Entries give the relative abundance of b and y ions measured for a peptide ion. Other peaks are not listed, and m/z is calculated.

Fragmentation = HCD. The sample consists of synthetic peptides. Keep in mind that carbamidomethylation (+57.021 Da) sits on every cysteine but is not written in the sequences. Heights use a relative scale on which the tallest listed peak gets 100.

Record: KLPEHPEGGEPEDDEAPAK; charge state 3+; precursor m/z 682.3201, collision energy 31
BEGIN PEAKS
147.113=11 <y1>
242.186=15 <b2>
315.203=34 <y3>
386.240=8 <y4>
416.222=7 <b7²⁺>
486.219=51 <y9²⁺>
515.282=6 <y5>
537.764=18 <b10²⁺>
605.341=14 <b5>
630.309=11 <y6>
650.812=7 <b12²⁺>
720.810=22 <y14²⁺>
745.336=10 <y7>
789.339=12 <y15²⁺>
865.879=8 <b16²⁺>
874.379=6 <y8>
902.387=100 <y17²⁺>
958.929=20 <y18²⁺>
971.432=40 <y9>
1074.521=18 <b10>
1214.517=9 <y12>
1440.613=15 <y14>
END PEAKS

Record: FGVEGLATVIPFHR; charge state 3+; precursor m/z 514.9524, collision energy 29
BEGIN PEAKS
156.593=1 <y2²⁺>
175.119=5 <y1>
205.097=14 <b2>
230.127=1 <y3²⁺>
278.653=36 <y4²⁺>
304.166=5 <b3>
312.178=3 <y2>
335.195=8 <y5²⁺>
384.729=1 <y6²⁺>
433.208=3 <b4>
435.253=2 <y7²⁺>
459.246=5 <y3>
470.772=3 <y8²⁺>
490.230=1 <b5>
555.825=6 <y10²⁺>
556.299=100 <y4>
603.314=3 <b6>
620.346=6 <y11²⁺>
669.383=15 <y5>
669.880=2 <y12²⁺>
674.351=3 <b7>
698.391=4 <y13²⁺>
768.452=5 <y6>
775.398=5 <b8>
869.499=5 <y7>
874.467=3 <b9>
940.536=4 <y8>
987.551=1 <b10>
1053.620=1 <y9>
1110.642=1 <y10>
1239.684=1 <y11>
END PEAKS

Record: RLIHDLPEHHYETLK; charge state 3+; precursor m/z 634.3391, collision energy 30
BEGIN PEAKS
147.113=47 <y1>
260.197=13 <y2>
260.671=3 <b4²⁺>
318.185=51 <b5²⁺>
361.245=11 <y3>
374.727=15 <b6²⁺>
395.708=10 <y6²⁺>
464.238=28 <y7²⁺>
520.335=4 <b4>
556.304=11 <b9²⁺>
577.285=58 <y9²⁺>
624.833=23 <b10²⁺>
633.828=69 <y10²⁺>
635.362=100 <b5>
653.350=13 <y5>
706.365=5 <b11²⁺>
748.446=36 <b6>
770.886=14 <b12²⁺>
790.409=18 <y6>
821.410=17 <b13²⁺>
877.952=9 <b14²⁺>
927.468=5 <y7>
974.542=25 <b8>
1056.511=3 <y8>
1111.601=15 <b9>
1153.564=17 <y9>
END PEAKS

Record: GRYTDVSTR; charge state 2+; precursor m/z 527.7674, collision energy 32
BEGIN PEAKS
175.119=44 <y1>
214.130=17 <b2>
276.167=3 <y2>
363.199=10 <y3>
462.267=91 <y4>
478.241=3 <b4>
577.294=26 <y5>
593.268=100 <b5>
678.342=34 <y6>
692.336=21 <b6>
779.368=15 <b7>
841.405=54 <y7>
880.416=13 <b8>
END PEAKS